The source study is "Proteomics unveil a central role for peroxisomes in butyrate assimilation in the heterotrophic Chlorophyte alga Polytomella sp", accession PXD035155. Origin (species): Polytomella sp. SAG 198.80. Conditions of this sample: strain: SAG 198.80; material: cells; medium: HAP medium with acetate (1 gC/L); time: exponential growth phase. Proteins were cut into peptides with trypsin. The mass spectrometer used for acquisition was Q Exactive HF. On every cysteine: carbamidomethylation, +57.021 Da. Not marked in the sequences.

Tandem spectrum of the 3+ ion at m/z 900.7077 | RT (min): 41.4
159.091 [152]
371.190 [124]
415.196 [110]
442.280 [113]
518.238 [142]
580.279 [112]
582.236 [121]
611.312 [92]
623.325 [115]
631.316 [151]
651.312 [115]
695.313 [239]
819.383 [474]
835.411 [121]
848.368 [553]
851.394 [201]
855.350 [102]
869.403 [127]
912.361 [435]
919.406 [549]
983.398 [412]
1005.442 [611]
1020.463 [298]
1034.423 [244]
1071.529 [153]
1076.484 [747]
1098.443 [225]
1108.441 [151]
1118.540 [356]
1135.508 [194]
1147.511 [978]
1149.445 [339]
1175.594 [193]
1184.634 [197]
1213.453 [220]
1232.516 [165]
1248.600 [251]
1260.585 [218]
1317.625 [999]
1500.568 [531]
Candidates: {"LDWAANLSHQMGYDDAGCIEM[+15.9949]MR": "uncertain, 45%", "LDWAANLSHQMGYDDAGCIEMM[+15.9949]R": "uncertain, 40%"}
Observed mass: 2699.101 Da
Matched peaks (first sequence): imm W at 159.091 | b3 at 415.196 | y4-CH4SO at 518.238 | y4 at 582.236 | y5-CH4SO at 631.316 | y5 at 695.313 | y7-CH4SO at 848.368 | y6 at 855.350 | y7 at 912.361 | y8-CH4SO at 919.406 | y8 at 983.398 | y9 at 1098.443 | b10-H2O at 1118.540 | y10 at 1213.453